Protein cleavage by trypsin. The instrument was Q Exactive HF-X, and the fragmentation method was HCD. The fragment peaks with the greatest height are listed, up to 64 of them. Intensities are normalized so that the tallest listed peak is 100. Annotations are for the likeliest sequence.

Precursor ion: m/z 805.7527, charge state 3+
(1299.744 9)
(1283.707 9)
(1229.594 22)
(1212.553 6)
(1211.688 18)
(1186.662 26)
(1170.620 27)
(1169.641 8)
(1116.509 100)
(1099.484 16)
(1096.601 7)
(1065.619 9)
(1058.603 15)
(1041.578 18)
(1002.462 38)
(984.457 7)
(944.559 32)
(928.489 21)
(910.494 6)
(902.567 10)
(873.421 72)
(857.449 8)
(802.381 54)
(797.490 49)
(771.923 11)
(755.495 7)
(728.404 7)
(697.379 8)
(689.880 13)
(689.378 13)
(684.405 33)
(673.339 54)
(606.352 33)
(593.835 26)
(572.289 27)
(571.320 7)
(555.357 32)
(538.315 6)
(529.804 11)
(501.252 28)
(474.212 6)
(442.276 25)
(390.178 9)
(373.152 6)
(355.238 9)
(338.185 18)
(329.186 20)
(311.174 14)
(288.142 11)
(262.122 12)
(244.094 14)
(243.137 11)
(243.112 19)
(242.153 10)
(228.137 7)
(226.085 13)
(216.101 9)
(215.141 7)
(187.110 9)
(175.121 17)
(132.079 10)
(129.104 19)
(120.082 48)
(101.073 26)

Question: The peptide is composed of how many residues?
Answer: Its length is 20 residues.

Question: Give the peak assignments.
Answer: 175.12 -> y1, 338.19 -> y2, 501.25 -> y3, 572.29 -> y4, 673.34 -> y5, 802.38 -> y6, 873.42 -> y7, 1002.46 -> y8, 1116.51 -> y9, 1229.59 -> y10, 329.19 -> b3, 442.28 -> b4, 555.36 -> b5, 684.41 -> b6, 797.49 -> b7, 944.56 -> b8, 1058.60 -> b9, 529.80 -> b9²⁺, 1186.66 -> b10, 593.84 -> b10²⁺, 1299.74 -> b11, 771.92 -> b13²⁺, 984.46 -> y8-H2O, 1099.48 -> y9-NH3, 311.17 -> b3-H2O, 1041.58 -> b9-NH3, 1169.64 -> b10-NH3, 215.14 -> EL-CO internal, 216.10 -> NE-CO internal, 226.09 -> NE-H2O internal, 228.14 -> LN internal, 242.15 -> QL internal, 243.11 -> NQ internal, 243.14 -> EL internal, 244.09 -> NE internal, 262.12 -> FN internal, 101.07 -> Imm-Q, 120.08 -> Imm-F

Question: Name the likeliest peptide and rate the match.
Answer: KAELLELFNQLNEAETAYYR
Confidence: 0.99

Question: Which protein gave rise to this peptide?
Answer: Uncharacterized protein (RAK27_17335, A0AAW9K3Q7, Carnobacterium maltaromaticum), residues 74 to 93.

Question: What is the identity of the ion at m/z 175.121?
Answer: Peak m/z 175.121 -> y1: the last residue (R), charge 1+.

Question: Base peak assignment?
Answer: The peak at m/z 1116.509 is the ion y9, which here means the last 9 residues (NEAETAYYR), charge 1+.

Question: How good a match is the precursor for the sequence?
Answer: Expected m/z 805.7445; deviation +10.1 ppm.